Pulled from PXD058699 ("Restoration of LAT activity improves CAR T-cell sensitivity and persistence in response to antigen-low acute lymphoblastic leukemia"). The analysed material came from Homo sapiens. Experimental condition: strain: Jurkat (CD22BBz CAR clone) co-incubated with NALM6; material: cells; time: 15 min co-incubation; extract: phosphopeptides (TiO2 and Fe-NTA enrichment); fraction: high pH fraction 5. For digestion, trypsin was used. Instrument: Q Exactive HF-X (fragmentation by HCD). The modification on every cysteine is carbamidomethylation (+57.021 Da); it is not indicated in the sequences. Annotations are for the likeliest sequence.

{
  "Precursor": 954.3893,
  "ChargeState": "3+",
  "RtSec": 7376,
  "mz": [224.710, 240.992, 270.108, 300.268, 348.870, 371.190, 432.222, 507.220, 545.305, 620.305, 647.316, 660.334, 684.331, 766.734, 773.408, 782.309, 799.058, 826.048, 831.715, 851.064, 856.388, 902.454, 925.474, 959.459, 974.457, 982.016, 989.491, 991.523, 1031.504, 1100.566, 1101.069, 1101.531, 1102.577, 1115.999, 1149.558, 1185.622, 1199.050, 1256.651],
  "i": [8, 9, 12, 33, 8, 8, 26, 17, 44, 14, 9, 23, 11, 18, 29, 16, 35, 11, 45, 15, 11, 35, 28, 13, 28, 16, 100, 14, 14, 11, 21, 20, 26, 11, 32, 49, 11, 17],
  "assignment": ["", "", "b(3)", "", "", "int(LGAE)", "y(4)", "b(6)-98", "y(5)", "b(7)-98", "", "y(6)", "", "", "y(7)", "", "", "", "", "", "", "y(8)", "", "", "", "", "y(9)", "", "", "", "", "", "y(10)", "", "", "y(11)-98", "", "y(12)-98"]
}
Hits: {"DGPPS[+79.9663]ALGS[+79.9663]RES[+79.9663]LAT[+79.9663]LSELDLGAER": 0.75}
Precursor neutral mass: 2860.146 Da